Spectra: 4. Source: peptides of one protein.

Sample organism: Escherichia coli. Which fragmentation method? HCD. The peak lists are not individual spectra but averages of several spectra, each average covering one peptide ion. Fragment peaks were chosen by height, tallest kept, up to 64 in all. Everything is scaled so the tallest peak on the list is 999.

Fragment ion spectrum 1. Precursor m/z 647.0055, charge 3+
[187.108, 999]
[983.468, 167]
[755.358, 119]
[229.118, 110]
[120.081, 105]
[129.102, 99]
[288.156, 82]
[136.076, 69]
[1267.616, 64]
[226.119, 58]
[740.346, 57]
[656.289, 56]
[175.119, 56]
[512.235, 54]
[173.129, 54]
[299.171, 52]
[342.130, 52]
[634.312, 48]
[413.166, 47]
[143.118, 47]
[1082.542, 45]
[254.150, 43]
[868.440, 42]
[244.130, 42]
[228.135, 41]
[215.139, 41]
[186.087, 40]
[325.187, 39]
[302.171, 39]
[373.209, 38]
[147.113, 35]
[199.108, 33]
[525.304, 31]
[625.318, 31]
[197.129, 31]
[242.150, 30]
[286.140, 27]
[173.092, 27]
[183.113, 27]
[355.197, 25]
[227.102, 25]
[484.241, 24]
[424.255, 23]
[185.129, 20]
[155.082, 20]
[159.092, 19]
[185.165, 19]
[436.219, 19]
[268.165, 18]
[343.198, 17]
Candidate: DKPEDAVLDVQGIATVTPA, probability 99%
Explained peaks:
[187.108, 999] y2
[983.468, 167] b9
[755.358, 119] b7
[229.118, 110] int. LD
[120.081, 105] unknown
[129.102, 99] unknown
[288.156, 82] y3
[136.076, 69] unknown
[1267.616, 64] b12
[226.119, 58] b2-H2O
[740.346, 57] unknown
[656.289, 56] b6
[175.119, 56] unknown
[512.235, 54] int. PEDAV
[173.129, 54] unknown
[299.171, 52] int. QGI
[342.130, 52] int. PED
[634.312, 48] b12++
[413.166, 47] int. PEDA
[143.118, 47] unknown
[1082.542, 45] b10
[254.150, 43] unknown
[868.440, 42] b8
[244.130, 42] b2
[228.135, 41] int. VQ
[215.139, 41] unknown
[186.087, 40] int. QG
[325.187, 39] unknown
[302.171, 39] int. TVT
[373.209, 38] int. ATVT
[147.113, 35] unknown
[199.108, 33] int. TP
[525.304, 31] unknown
[625.318, 31] int. PEDAVL
[197.129, 31] unknown
[242.150, 30] int. GIA
[286.140, 27] int. DAV
[173.092, 27] int. AT
[183.113, 27] unknown
[355.197, 25] int. KPE
[227.102, 25] b2-NH3
[484.241, 24] unknown
[424.255, 23] unknown
[185.129, 20] int. IA
[155.082, 20] int. AT-H2O
[159.092, 19] unknown
[185.165, 19] unknown
[436.219, 19] unknown
[268.165, 18] unknown
[343.198, 17] int. GIAT

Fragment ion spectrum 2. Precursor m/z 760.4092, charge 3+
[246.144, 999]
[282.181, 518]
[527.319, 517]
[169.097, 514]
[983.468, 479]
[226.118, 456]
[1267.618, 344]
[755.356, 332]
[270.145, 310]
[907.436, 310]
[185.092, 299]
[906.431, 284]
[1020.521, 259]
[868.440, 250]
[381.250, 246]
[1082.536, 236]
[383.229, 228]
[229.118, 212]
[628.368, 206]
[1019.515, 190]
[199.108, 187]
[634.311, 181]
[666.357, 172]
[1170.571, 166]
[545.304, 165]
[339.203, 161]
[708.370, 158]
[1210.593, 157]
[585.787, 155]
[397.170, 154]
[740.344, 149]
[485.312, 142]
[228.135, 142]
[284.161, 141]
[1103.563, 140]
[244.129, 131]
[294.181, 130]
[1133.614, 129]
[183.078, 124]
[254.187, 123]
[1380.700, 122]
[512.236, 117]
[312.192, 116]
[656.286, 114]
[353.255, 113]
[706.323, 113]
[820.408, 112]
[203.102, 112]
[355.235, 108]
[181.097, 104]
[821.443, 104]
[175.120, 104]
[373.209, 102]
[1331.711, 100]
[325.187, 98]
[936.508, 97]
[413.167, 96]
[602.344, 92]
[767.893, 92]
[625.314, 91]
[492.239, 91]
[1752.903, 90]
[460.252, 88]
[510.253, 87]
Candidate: DKPEDAVLDVQGIATVTPAIVQ, probability 99%
Explained peaks:
[246.144, 999] y2
[282.181, 518] int. PAI
[527.319, 517] y5
[169.097, 514] int. PA
[983.468, 479] b9
[226.118, 456] b2-H2O
[1267.618, 344] b12
[755.356, 332] b7
[270.145, 310] int. TPA
[907.436, 310] unknown
[185.092, 299] unknown
[906.431, 284] unknown
[1020.521, 259] unknown
[868.440, 250] b8
[381.250, 246] int. PAIV
[1082.536, 236] b10
[383.229, 228] int. TPAI
[229.118, 212] y2-NH3
[628.368, 206] y6
[1019.515, 190] unknown
[199.108, 187] int. TP
[634.311, 181] b12++
[666.357, 172] unknown
[1170.571, 166] unknown
[545.304, 165] unknown
[339.203, 161] unknown
[708.370, 158] unknown
[1210.593, 157] b11
[585.787, 155] unknown
[397.170, 154] unknown
[740.344, 149] unknown
[485.312, 142] unknown
[228.135, 142] y2-H2O
[284.161, 141] unknown
[1103.563, 140] unknown
[244.129, 131] b2
[294.181, 130] unknown
[1133.614, 129] unknown
[183.078, 124] unknown
[254.187, 123] unknown
[1380.700, 122] b13
[512.236, 117] int. PEDAV
[312.192, 116] unknown
[656.286, 114] b6
[353.255, 113] unknown
[706.323, 113] unknown
[820.408, 112] unknown
[203.102, 112] unknown
[355.235, 108] unknown
[181.097, 104] int. TP-H2O
[821.443, 104] unknown
[175.120, 104] unknown
[373.209, 102] int. ATVT
[1331.711, 100] unknown
[325.187, 98] unknown
[936.508, 97] unknown
[413.167, 96] int. PEDA
[602.344, 92] unknown
[767.893, 92] b15-H2O++
[625.314, 91] int. PEDAVL
[492.239, 91] b9++
[1752.903, 90] b17
[460.252, 88] unknown
[510.253, 87] unknown

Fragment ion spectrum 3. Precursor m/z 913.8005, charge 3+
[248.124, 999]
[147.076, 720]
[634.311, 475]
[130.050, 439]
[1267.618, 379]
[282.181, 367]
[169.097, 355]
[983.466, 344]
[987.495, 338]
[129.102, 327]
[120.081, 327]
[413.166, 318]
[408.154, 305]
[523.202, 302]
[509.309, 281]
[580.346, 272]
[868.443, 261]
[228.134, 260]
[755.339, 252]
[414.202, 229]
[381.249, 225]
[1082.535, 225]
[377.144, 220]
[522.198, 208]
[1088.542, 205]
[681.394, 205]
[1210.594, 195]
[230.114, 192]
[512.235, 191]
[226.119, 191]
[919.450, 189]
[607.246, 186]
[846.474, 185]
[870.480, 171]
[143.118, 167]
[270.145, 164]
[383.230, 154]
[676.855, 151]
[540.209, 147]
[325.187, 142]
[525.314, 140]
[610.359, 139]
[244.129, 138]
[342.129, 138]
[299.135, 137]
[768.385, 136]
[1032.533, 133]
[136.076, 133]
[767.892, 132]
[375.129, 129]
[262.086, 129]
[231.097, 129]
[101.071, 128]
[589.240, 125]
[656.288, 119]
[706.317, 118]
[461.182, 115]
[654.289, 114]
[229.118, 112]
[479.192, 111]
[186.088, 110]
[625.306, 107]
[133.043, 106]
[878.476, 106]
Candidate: DKPEDAVLDVQGIATVTPAIVQAC[+57.0215]TQ, probability 99%
Explained peaks:
[248.124, 999] y2
[147.076, 720] y1
[634.311, 475] b12++
[130.050, 439] y1-NH3
[1267.618, 379] b12
[282.181, 367] int. PAI
[169.097, 355] int. PA
[983.466, 344] b9
[987.495, 338] y9
[129.102, 327] unknown
[120.081, 327] unknown
[413.166, 318] int. PEDA
[408.154, 305] y3
[523.202, 302] unknown
[509.309, 281] int. PAIVQ
[580.346, 272] int. PAIVQA
[868.443, 261] b8
[228.134, 260] int. VQ
[755.339, 252] unknown
[414.202, 229] unknown
[381.249, 225] int. PAIV
[1082.535, 225] b10
[377.144, 220] unknown
[522.198, 208] unknown
[1088.542, 205] y10
[681.394, 205] unknown
[1210.594, 195] b11
[230.114, 192] y2-H2O
[512.235, 191] int. PEDAV
[226.119, 191] b2-H2O
[919.450, 189] unknown
[607.246, 186] y5
[846.474, 185] unknown
[870.480, 171] unknown
[143.118, 167] unknown
[270.145, 164] int. TPA
[383.230, 154] int. TPAI
[676.855, 151] unknown
[540.209, 147] unknown
[325.187, 142] unknown
[525.314, 140] unknown
[610.359, 139] unknown
[244.129, 138] b2
[342.129, 138] int. PED
[299.135, 137] unknown
[768.385, 136] b15-NH3++
[1032.533, 133] unknown
[136.076, 133] unknown
[767.892, 132] b15-H2O++
[375.129, 129] unknown
[262.086, 129] int. C[+57.0215]T
[231.097, 129] y2-NH3
[101.071, 128] immonium Q
[589.240, 125] y5-H2O
[656.288, 119] b6
[706.317, 118] y6
[461.182, 115] y4-H2O
[654.289, 114] unknown
[229.118, 112] int. LD
[479.192, 111] y4
[186.088, 110] int. QG
[625.306, 107] b12-H2O++
[133.043, 106] immonium C(cam)
[878.476, 106] unknown

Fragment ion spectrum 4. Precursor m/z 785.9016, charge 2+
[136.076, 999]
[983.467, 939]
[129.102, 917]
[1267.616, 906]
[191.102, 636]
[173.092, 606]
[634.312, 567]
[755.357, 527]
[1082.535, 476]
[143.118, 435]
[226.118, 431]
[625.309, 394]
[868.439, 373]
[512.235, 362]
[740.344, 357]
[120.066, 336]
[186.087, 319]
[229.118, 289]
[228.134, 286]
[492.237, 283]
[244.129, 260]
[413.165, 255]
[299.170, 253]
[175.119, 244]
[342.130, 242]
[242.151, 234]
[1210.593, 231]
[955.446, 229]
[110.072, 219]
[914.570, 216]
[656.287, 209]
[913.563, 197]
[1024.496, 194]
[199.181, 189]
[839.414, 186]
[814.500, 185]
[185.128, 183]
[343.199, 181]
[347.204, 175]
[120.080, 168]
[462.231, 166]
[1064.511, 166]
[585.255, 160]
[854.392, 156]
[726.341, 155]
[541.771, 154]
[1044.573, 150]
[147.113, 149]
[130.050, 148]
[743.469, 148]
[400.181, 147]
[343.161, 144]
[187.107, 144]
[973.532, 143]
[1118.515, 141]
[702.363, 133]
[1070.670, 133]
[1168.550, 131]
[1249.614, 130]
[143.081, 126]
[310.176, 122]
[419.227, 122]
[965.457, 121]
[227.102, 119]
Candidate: DKPEDAVLDVQGIAT, probability 99%
Explained peaks:
[136.076, 999] unknown
[983.467, 939] b9
[129.102, 917] unknown
[1267.616, 906] b12
[191.102, 636] y2
[173.092, 606] y2-H2O
[634.312, 567] b12++
[755.357, 527] b7
[1082.535, 476] b10
[143.118, 435] unknown
[226.118, 431] b2-H2O
[625.309, 394] b12-H2O++
[868.439, 373] b8
[512.235, 362] int. PEDAV
[740.344, 357] unknown
[120.066, 336] y1
[186.087, 319] int. QG
[229.118, 289] int. LD
[228.134, 286] int. VQ
[492.237, 283] b9++
[244.129, 260] b2
[413.165, 255] int. PEDA
[299.170, 253] int. QGI
[175.119, 244] unknown
[342.130, 242] int. PED
[242.151, 234] int. GIA
[1210.593, 231] b11
[955.446, 229] unknown
[110.072, 219] unknown
[914.570, 216] unknown
[656.287, 209] b6
[913.563, 197] unknown
[1024.496, 194] unknown
[199.181, 189] unknown
[839.414, 186] unknown
[814.500, 185] unknown
[185.128, 183] int. IA
[343.199, 181] y4-H2O
[347.204, 175] unknown
[120.080, 168] unknown
[462.231, 166] unknown
[1064.511, 166] unknown
[585.255, 160] b5
[854.392, 156] unknown
[726.341, 155] unknown
[541.771, 154] b10++
[1044.573, 150] unknown
[147.113, 149] unknown
[130.050, 148] unknown
[743.469, 148] unknown
[400.181, 147] int. DVQG
[343.161, 144] int. DVQ
[187.107, 144] unknown
[973.532, 143] unknown
[1118.515, 141] unknown
[702.363, 133] unknown
[1070.670, 133] unknown
[1168.550, 131] unknown
[1249.614, 130] b12-H2O
[143.081, 126] unknown
[310.176, 122] unknown
[419.227, 122] unknown
[965.457, 121] b9-H2O
[227.102, 119] b2-NH3

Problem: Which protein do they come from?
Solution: Acid stress chaperone HdeA (hdeA, P0AES9).

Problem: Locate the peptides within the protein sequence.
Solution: DKPEDAVLDVQGIAT (64-78), DKPEDAVLDVQGIATVTPA (64-82), DKPEDAVLDVQGIATVTPAIVQ (64-85), DKPEDAVLDVQGIATVTPAIVQACTQ (64-89).

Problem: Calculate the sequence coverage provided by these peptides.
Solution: 26 of 110 residues; coverage 24%.